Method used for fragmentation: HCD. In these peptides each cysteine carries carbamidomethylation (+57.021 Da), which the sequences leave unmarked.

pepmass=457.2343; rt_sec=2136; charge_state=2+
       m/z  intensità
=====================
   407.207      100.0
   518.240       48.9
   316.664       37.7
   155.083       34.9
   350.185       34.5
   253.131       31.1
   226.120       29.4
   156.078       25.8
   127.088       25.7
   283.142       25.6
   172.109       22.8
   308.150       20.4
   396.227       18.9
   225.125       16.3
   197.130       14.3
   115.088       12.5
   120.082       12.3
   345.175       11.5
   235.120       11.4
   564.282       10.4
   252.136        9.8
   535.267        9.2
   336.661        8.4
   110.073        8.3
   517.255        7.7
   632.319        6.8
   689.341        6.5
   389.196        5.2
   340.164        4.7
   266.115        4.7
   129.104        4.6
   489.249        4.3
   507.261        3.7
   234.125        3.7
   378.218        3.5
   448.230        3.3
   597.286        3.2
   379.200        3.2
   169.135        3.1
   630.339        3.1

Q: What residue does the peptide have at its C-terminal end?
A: Histidine, symbol H.

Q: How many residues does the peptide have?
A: Number of residues: 9.

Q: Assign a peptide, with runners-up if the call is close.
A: (pyro)-QLGPQGPPH
Assignment confidence: 99%

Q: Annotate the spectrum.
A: y4 (407.21), y5-NH3 (518.24), y6^2 (316.66), GP internal (155.08), y3 (350.19), y2 (253.13), PQ internal (226.12), y1 (156.08), GP-CO internal (127.09), GPQ internal (283.14), y6-NH3^2 (308.15), LGPQ internal (396.23), b2 (225.13), a2 (197.13), y7^2 (345.18), y2-H2O (235.12), b6 (564.28), GPP internal (252.14), y5 (535.27), y7-NH3^2 (336.66), H immonium (110.07), y6 (632.32), y7 (689.34), y4-H2O (389.20), GPQG internal (340.16), b5-H2O (489.25), b5 (507.26), parent-H2O^2 (448.23), b4 (379.20)

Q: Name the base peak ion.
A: m/z 407.207: y4, the last 4 residues (GPPH), charge 1+.

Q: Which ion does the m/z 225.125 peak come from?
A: The identity of the m/z 225.125 peak is b2: the first 2 residues (QL), charge 1+.

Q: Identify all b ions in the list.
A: b2, b4, b5 and b6.

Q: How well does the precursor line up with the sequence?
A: With a calculated m/z of 457.2300, the error comes to +9.5 ppm.